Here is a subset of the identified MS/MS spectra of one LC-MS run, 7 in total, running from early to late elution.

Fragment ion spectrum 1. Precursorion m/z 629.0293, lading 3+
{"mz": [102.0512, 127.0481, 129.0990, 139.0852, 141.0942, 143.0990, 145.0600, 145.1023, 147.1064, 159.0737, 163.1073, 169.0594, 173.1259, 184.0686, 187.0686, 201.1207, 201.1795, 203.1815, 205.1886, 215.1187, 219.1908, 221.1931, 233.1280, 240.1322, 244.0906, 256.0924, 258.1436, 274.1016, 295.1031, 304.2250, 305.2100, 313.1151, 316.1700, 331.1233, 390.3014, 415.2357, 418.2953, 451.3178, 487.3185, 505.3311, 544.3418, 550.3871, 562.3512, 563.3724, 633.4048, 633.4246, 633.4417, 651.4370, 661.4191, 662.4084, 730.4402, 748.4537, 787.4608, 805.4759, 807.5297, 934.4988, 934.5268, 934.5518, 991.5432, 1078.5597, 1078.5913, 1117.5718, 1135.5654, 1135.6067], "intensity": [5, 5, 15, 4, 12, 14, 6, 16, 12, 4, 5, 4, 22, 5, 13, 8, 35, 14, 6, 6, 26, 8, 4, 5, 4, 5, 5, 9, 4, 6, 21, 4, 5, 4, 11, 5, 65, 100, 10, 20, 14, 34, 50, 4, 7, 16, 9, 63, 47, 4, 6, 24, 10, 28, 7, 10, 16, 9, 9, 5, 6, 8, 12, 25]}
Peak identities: 451.32 is y1 +K(+304.21) | 550.39 is y2 +V | 651.44 is y3 +T | 807.53 is y5 +GV | 418.30 is b1 +(+304.21)-I | 505.33 is b2 +S | 562.35 is b3 +G | 661.42 is b4 +V | 748.45 is b5 +S | 805.48 is b6 +G | 934.53 is b7 +E | 991.54 is b8 +G | 1078.56 is b9 +S | 1135.61 is b10 +G | 633.42 is y3-H2O | 934.55 is y7-NH3 | 487.32 is b2-H2O | 544.34 is b3-H2O | 730.44 is b5-H2O | 787.46 is b6-H2O | 1117.57 is b10-H2O | 390.30 is a1 | 145.06 is int SG | 258.14 is int GVT | 331.12 is int SGEG
Peptide matches:
#1 (+304.21)-ISGVSGEGSGVTVK(+304.21) 99%

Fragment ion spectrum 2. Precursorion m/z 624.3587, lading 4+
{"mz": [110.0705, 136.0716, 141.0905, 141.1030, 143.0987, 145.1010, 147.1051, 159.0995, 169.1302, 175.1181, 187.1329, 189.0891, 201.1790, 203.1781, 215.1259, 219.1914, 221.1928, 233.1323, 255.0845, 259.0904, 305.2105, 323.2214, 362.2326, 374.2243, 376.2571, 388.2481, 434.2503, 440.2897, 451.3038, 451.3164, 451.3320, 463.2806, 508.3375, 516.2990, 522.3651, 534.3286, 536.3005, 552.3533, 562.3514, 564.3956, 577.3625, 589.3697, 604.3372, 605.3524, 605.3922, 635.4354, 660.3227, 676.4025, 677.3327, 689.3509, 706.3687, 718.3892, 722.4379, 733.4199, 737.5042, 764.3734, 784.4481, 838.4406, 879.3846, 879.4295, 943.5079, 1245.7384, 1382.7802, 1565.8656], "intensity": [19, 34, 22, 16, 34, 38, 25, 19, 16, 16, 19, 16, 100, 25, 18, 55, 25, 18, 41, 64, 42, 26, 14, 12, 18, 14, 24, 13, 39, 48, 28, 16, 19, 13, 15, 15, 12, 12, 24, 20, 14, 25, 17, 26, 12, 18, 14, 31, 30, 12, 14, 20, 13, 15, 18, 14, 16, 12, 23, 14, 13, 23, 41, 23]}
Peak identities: 451.32 is y1 +K(+304.21) | 564.40 is y2 +L | 635.44 is y3 +A | 737.50 is b1 +(+304.21)-K(+304.21) | 562.35 is b5 2+ | 1382.78 is b8 +SGD | 605.35 is y8-H2O 2+ | 733.42 is b9-H2O 2+ | 305.21 is intact tag
Peptide matches:
#1 (+304.21)-K(+304.21)VESASGDTTFQALK(+304.21) 90%

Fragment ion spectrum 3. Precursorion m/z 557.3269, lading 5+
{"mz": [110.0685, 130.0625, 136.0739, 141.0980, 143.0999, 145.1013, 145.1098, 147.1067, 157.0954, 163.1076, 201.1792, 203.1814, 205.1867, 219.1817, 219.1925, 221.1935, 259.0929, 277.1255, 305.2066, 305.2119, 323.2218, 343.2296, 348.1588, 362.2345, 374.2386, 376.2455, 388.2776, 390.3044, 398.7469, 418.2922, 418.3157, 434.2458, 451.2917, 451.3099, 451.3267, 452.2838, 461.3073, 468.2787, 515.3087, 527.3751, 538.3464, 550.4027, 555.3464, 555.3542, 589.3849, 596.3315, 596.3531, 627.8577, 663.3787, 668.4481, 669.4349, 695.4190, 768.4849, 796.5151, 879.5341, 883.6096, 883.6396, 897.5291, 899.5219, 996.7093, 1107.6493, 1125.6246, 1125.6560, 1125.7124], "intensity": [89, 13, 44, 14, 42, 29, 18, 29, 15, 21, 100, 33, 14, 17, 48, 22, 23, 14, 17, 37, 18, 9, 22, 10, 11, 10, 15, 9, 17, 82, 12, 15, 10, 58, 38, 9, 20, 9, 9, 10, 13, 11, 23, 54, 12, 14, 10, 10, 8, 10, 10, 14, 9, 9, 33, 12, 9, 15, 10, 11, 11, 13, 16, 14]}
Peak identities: 451.31 is y1 +K(+304.21) | 883.61 is y2 +K(+304.21) | 996.71 is y3 +I | 418.29 is b1 +(+304.21)-I | 555.35 is b2 +H | 668.45 is b3 +L | 398.75 is b4 2+ +Q | 897.53 is b5 +T | 1125.66 is b7 +LD | 627.86 is b8 2+ +E | 879.53 is b5-H2O | 1107.65 is b7-H2O | 390.30 is a1 | 110.07 is immonium H | 305.21 is intact tag
Peptide matches:
#1 (+304.21)-IHLQTLDESTENTIK(+304.21)K(+304.21) 99%

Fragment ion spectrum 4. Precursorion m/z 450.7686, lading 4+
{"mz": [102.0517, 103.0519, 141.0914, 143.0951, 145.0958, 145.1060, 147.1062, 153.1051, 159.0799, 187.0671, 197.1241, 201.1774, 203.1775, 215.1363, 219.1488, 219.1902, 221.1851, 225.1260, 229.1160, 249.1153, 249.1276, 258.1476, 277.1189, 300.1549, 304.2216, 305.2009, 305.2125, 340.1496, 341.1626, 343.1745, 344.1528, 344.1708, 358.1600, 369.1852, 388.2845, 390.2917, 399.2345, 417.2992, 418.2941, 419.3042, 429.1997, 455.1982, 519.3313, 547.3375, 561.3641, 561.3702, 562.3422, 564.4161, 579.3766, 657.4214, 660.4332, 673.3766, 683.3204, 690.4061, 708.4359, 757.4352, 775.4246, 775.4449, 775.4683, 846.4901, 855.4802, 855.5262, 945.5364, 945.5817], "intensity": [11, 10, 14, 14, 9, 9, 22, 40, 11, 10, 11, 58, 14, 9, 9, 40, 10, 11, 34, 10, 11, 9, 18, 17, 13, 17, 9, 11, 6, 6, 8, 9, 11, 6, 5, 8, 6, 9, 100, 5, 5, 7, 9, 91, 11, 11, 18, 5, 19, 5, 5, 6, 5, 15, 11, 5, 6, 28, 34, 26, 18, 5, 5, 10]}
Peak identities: 579.38 is y2 +QK(+304.21) | 855.48 is y4 +FE | 418.29 is b1 +(+304.21)-L | 547.34 is b2 +E | 660.43 is b3 +L | 775.44 is b4 +D | 846.49 is b5 +A | 561.36 is y2-H2O | 562.34 is y2-NH3 | 690.41 is y3-H2O | 757.44 is b4-H2O | 300.15 is int LDA | 340.15 is int ELD-H2O | 358.16 is int ELD | 429.20 is int ELDA | 305.21 is intact tag
Peptide matches:
#1 (+304.21)-LELDAVFEQK(+304.21) 99%

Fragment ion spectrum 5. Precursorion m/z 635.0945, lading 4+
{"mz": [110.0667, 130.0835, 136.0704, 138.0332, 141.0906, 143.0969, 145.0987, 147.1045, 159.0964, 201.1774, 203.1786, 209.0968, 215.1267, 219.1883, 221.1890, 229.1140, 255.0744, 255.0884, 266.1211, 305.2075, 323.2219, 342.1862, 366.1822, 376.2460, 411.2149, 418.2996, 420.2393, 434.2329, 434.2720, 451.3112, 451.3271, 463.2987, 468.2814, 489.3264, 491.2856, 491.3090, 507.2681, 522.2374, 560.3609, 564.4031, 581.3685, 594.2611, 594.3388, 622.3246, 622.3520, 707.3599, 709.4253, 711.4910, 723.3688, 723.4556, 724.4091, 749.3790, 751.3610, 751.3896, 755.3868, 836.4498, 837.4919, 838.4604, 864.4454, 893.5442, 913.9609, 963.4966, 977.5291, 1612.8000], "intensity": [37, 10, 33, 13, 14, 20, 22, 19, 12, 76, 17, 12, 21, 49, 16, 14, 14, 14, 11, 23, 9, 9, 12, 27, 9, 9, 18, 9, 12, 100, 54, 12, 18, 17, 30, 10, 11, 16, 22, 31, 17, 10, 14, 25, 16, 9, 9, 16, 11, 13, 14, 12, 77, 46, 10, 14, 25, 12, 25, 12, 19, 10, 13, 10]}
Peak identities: 451.31 is y1 +K(+304.21) | 564.40 is y2 +L | 491.29 is b1 +(+304.21)-W | 622.32 is b2 +M | 751.36 is b3 +E | 864.45 is b4 +I | 977.53 is b5 +I | 1612.80 is b11 | 913.96 is b13 2+ +VD | 463.30 is a1 | 594.34 is a2 | 723.37 is a3 | 836.45 is a4 | 305.21 is intact tag
Peptide matches:
#1 (+304.21)-WMEIIGQAHQNVDFLK(+304.21) 99%

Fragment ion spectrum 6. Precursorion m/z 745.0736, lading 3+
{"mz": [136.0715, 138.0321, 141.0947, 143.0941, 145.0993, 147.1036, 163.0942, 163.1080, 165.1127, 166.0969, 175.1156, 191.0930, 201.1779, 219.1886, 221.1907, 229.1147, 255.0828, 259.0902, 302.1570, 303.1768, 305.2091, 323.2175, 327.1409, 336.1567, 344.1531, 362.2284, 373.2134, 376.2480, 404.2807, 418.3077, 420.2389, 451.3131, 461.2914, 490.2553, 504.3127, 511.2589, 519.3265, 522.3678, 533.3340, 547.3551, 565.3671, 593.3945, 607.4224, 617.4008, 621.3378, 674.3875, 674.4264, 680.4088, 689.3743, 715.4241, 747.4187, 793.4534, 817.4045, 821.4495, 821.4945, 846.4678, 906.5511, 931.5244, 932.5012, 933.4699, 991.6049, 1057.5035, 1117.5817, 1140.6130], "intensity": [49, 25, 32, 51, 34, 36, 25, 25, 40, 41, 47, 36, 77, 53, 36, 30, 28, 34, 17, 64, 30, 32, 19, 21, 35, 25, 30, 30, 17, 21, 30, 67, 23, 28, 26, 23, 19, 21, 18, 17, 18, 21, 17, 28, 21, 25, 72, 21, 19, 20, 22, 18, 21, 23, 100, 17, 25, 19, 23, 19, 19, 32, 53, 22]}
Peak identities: 451.31 is y1 +K(+304.21) | 522.37 is y2 +A | 593.39 is y3 +A | 376.25 is b1 +(+304.21)-A | 504.31 is b3 +GA | 617.40 is b4 +L | 674.43 is b5 +G | 821.49 is b6 +F | 991.60 is b8 +VA
Peptide matches:
#1 (+304.21)-AGALGFVASAASAFDAAK(+304.21) 90%

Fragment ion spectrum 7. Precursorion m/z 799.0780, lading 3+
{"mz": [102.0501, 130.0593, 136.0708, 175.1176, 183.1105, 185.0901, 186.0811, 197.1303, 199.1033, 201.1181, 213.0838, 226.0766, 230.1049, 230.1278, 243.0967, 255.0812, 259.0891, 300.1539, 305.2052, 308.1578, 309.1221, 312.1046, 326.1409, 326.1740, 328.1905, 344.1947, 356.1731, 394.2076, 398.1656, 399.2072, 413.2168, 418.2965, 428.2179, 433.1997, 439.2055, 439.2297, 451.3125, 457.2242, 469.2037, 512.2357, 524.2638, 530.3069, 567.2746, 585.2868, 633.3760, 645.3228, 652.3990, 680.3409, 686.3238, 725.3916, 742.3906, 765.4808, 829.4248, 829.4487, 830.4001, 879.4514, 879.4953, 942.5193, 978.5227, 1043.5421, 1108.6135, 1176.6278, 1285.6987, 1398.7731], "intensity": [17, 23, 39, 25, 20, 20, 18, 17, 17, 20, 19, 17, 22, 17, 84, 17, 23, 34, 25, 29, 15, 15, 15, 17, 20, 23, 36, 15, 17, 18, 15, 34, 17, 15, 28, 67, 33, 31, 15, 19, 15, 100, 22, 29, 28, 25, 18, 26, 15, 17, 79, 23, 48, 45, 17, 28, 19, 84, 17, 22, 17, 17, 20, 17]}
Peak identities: 175.12 is y1 +R | 530.31 is y5 | 645.32 is y6 +D | 742.39 is y7 +P | 829.42 is y8 +S | 1043.54 is y10 +TL | 243.10 is b2 +(+42.01)-AE | 457.22 is b4 +LT | 585.29 is b5 +Q | 567.27 is b5-H2O | 328.19 is a3 | 300.15 is int IAD | 398.17 is int PDAN | 469.20 is int PDANA
Peptide matches:
#1 (+42.01)-AELTQIADLLNQTLSPDANAVR 90%

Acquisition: Species: Arachis hypogaea. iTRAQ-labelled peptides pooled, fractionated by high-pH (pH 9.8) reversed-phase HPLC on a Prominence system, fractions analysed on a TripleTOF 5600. Sample details: run type: fraction series; material: shell; extract: high-pH reversed-phase peptide fraction; itraq channels: mixed treatment conditions. Protease used: trypsin. The instrument used was TripleTOF 5600.